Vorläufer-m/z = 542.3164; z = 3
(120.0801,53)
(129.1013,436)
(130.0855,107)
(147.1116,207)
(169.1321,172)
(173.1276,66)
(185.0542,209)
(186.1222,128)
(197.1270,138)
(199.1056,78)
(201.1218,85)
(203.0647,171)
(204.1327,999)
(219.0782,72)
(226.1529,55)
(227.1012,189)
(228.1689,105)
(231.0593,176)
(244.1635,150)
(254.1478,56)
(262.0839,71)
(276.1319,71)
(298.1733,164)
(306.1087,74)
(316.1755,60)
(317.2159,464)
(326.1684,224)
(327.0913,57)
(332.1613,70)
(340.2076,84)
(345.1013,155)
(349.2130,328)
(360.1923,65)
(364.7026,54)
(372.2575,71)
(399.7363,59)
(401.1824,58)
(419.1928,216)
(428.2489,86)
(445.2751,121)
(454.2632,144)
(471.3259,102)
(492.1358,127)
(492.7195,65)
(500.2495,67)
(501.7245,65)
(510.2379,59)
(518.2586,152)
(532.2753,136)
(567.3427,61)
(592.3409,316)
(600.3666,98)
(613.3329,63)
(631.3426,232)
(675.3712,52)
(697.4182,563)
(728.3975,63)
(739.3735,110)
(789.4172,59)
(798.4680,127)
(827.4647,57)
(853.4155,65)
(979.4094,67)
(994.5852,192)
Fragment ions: 129.1013 -> y1-H2O, 130.0855 -> y1-NH3, 147.1116 -> y1, 173.1276 -> a2, 201.1218 -> b2, 226.1529 -> y2-H2O, 244.1635 -> y2, 254.1478 -> b3-H2O, 298.1733 -> internal PVT, 306.1087 -> internal SAM(+15.99), 326.1684 -> internal PEV, 332.1613 -> internal AM(+15.99)L, 340.2076 -> y6-H2O++, 349.2130 -> y6++, 360.1923 -> internal M(+15.99)LV, 372.2575 -> y3, 399.7363 -> y7++, 401.1824 -> b4-H2O, 419.1928 -> b4, 454.2632 -> internal PEVK, 471.3259 -> y4, 532.2753 -> b5, 567.3427 -> b6-CH4SO, 600.3666 -> y5, 613.3329 -> b6-H2O, 631.3426 -> b6, 697.4182 -> y6, 728.3975 -> b7, 798.4680 -> y7, 827.4647 -> b8, 994.5852 -> y9
Candidate: LSAM(+15.99)LVPVTPEVKPK 99%
Mods: oxidation on M4
Chemical formula: C74H129N17O21S
Theoretical neutral mass: 1623.9270 Da
Error: +0.2 ppm
Cleavages seen: 12 of 14
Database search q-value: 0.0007
From protein: High mobility group nucleosome-binding domain-containing protein 5 (HMGN5, P82970)
Position in protein: 23-37
Observed mass: 1623.927 Da
Residues the ladder does not order: L1-S2, A3-M4

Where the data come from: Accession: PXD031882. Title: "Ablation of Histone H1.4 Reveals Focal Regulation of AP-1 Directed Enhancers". Organism: Homo sapiens. Recorded for this sample: material: cells; extract: acid-soluble proteins (perchloric acid); strain: UL3 (osteosarcoma); genotype: wild type (parental). Enzyme used for proteolysis: trypsin. Measured on Q Exactive (HCD).